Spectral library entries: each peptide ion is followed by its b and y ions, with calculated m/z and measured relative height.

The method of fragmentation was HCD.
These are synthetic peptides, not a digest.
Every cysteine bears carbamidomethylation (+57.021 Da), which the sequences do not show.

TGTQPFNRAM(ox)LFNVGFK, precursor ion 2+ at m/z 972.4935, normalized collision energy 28
    m/z 147.1128 (23.2) = y(1)
    m/z 159.0764 (5.1) = b(2)
    m/z 260.1241 (7.7) = b(3)
    m/z 294.1812 (31.0) = y(2)
    m/z 351.2027 (100.0) = y(3)
    m/z 388.1827 (21.9) = b(4)
    m/z 450.2711 (37.9) = y(4)
    m/z 564.3140 (35.0) = y(5)
    m/z 711.3824 (17.6) = y(6)
    m/z 747.8616 (36.4) = b(13) 2+
    m/z 778.9058 (40.9) = y(13) 2+
    m/z 797.3958 (34.0) = b(14) 2+
    m/z 824.4665 (19.2) = y(7)
    m/z 825.9065 (33.4) = b(15) 2+
    m/z 899.4407 (21.3) = b(16) 2+
    m/z 902.4479 (15.9) = b(8)
    m/z 1120.5204 (16.4) = b(10)
    m/z 1233.6045 (7.6) = b(11)
    m/z 1380.6729 (30.9) = b(12)
    m/z 1494.7158 (24.0) = b(13)
    m/z 1556.8042 (9.7) = y(13)
    m/z 1593.7842 (23.9) = b(14)
    m/z 1650.8057 (7.1) = b(15)

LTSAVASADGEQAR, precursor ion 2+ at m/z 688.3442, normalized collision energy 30
    m/z 175.1190 (8.3) = y(1)
    m/z 215.1390 (12.8) = b(2)
    m/z 246.1561 (2.9) = y(2)
    m/z 302.1711 (3.6) = b(3)
    m/z 373.2082 (18.1) = b(4)
    m/z 374.2146 (5.2) = y(3)
    m/z 472.2766 (10.4) = b(5)
    m/z 502.2438 (2.4) = y(10) 2+
    m/z 537.7623 (3.1) = y(11) 2+
    m/z 543.3137 (3.7) = b(6)
    m/z 560.2787 (20.9) = y(5)
    m/z 675.3057 (18.7) = y(6)
    m/z 746.3428 (25.2) = y(7)
    m/z 833.3748 (64.7) = y(8)
    m/z 904.4119 (100.0) = y(9)
    m/z 1003.4803 (27.7) = y(10)
    m/z 1074.5175 (9.3) = y(11)
    m/z 1161.5494 (13.6) = y(12)

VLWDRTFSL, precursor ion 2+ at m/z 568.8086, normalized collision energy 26
    m/z 132.1019 (20.1) = y(1)
    m/z 213.1598 (15.6) = b(2)
    m/z 219.1339 (6.3) = y(2)
    m/z 462.7323 (7.1) = y(7) 2+
    m/z 738.3781 (13.8) = y(6)
    m/z 918.4832 (10.8) = b(7)
    m/z 924.4574 (100.0) = y(7)
    m/z 1037.5415 (10.1) = y(8)

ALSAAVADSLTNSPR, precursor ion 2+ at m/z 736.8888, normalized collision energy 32
    m/z 175.1190 (2.0) = y(1)
    m/z 185.1284 (14.2) = b(2)
    m/z 272.1605 (13.3) = b(3)
    m/z 343.1976 (9.2) = b(4)
    m/z 359.2037 (7.6) = y(3)
    m/z 414.2347 (20.6) = b(5)
    m/z 473.2467 (6.3) = y(4)
    m/z 513.3031 (7.4) = b(6)
    m/z 530.2751 (0.6) = y(10) 2+
    m/z 574.2944 (16.7) = y(5)
    m/z 584.3402 (2.5) = b(7)
    m/z 687.3784 (8.3) = y(6)
    m/z 774.4105 (29.7) = y(7)
    m/z 786.3992 (0.5) = b(9)
    m/z 889.4374 (46.1) = y(8)
    m/z 899.4833 (1.1) = b(10)
    m/z 960.4745 (100.0) = y(9)
    m/z 1000.5309 (0.6) = b(11)
    m/z 1059.5430 (53.7) = y(10)
    m/z 1130.5801 (29.3) = y(11)
    m/z 1201.6060 (8.8) = b(13)
    m/z 1201.6172 (8.8) = y(12)
    m/z 1288.6492 (13.1) = y(13)

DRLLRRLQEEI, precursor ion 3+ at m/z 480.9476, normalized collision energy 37
    m/z 132.1019 (100.0) = y(1)
    m/z 272.1353 (33.7) = b(2)
    m/z 405.7565 (19.0) = b(6) 2+
    m/z 462.2985 (28.4) = b(7) 2+
    m/z 472.2696 (8.3) = y(7) 2+
    m/z 498.3035 (12.5) = b(4)
    m/z 528.8116 (36.1) = y(8) 2+
    m/z 585.3537 (22.1) = y(9) 2+
    m/z 590.8491 (10.1) = b(9) 2+
    m/z 655.3704 (23.8) = b(10) 2+
    m/z 787.4308 (8.8) = y(6)